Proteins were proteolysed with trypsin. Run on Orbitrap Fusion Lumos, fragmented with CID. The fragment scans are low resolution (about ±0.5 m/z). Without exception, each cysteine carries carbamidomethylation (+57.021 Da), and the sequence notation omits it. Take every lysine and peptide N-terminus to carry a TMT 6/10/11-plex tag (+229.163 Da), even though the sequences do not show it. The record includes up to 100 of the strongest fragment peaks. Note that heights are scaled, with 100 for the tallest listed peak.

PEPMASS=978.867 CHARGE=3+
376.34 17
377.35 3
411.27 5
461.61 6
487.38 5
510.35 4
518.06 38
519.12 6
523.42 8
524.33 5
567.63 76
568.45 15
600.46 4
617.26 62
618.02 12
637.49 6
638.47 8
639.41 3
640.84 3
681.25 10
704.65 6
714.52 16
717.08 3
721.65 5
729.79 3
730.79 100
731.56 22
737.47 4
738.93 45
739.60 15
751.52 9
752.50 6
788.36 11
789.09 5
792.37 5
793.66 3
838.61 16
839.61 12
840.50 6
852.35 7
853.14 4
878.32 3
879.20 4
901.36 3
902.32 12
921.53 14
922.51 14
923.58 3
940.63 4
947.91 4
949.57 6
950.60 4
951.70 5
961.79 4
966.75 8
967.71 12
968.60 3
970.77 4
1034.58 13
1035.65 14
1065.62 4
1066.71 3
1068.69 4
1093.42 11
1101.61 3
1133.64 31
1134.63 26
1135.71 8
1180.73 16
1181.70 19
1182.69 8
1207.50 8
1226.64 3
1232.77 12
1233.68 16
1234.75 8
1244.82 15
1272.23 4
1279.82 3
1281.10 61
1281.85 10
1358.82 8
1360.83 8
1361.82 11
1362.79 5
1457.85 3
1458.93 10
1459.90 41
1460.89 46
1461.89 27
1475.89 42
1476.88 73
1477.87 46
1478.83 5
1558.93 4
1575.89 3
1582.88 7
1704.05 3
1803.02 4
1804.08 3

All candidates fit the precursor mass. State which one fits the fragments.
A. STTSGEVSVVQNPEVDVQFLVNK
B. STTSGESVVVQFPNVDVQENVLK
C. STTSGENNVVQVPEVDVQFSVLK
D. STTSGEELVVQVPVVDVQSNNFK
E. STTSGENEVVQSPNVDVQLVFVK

Option D, STTSGEELVVQVPVVDVQSNNFK. The counts of b and y ions that match are 3 for A, 4 for B, 4 for C, 23 for D and 11 for E.

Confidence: very high
Ion assignments: 730.79 (b12^2) | 567.63 (b9^2) | 1460.89 (b12 M+1) | 1475.89 (y11) | 1459.90 (b12) | 518.06 (b8^2) | 1133.64 (b9) | 1134.63 (b9 M+1) | 376.34 (y1) | 838.61 (y5) | 1180.73 (y8) | 921.53 (b7) | 1034.58 (b8) | 1232.77 (b10) | 788.36 (y12^2) | 1361.82 (y10-NH3) | 681.25 (b11^2) | 751.52 (y4) | 966.75 (y6) | 523.42 (y2) | 1360.83 (b11) | 637.49 (y3) | 949.57 (y6-NH3) | 792.37 (b6) | 1362.79 (y10-NH3 M+1) | 1065.62 (y7) | 950.60 (y6-NH3 M+1) | 1066.71 (y7 M+1) | 1279.82 (y9) | 878.32 (b15^2) | 1457.85 (y11-H2O) | 377.35 (y1 M+1)